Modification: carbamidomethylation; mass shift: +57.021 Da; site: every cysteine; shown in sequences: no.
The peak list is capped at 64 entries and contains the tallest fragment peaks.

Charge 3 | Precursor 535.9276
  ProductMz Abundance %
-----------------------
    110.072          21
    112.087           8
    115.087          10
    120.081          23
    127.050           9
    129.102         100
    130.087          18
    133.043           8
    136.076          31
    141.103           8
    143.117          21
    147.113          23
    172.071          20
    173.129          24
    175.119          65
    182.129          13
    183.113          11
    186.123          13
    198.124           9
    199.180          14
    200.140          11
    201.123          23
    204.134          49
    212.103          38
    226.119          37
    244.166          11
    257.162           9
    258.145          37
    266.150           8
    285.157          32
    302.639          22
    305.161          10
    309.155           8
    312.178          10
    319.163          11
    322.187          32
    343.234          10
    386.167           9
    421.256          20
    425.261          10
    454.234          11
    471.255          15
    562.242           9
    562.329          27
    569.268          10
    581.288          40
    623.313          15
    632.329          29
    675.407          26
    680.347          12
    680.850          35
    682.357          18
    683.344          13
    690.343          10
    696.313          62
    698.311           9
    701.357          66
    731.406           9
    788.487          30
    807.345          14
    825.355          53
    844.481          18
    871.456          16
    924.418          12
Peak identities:
mz,ion
175.119,y1 +R
322.187,y2 +F
421.256,y3 +V
581.288,y4 +C
696.313,y5 +D
825.355,y6 +E
924.418,y7 +V
471.255,b4
682.357,b6 +PN
305.161,y2-NH3
807.345,y6-H2O
454.234,b4-NH3
112.087,imm R-NH3
120.081,imm F
133.043,imm C(cam)
Call: IKDNPNVEDCVFR (secure)
PTMs: only the fixed ones | Elemental formula: C68H108N20O23S | Precursor error: -0.4 ppm | Intensity explained: 28% | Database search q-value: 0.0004 | Protein match: peptidylprolyl isomerase (LOC100824311, I1I6Q4) | Organism: Brachypodium distachyon | Measured neutral mass: 1604.761 Da | Order not shown by the fragments: I1-N4, P5-N6

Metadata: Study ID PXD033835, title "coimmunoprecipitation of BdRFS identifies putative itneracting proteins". The sample was taken from Brachypodium distachyon. The sample: material: leaf; health: healthy; extract: co-immunoprecipitation eluate, in-gel trypsin digest. Digestion of the proteins employed trypsin. Data were collected with HCD fragmentation on Q Exactive HF.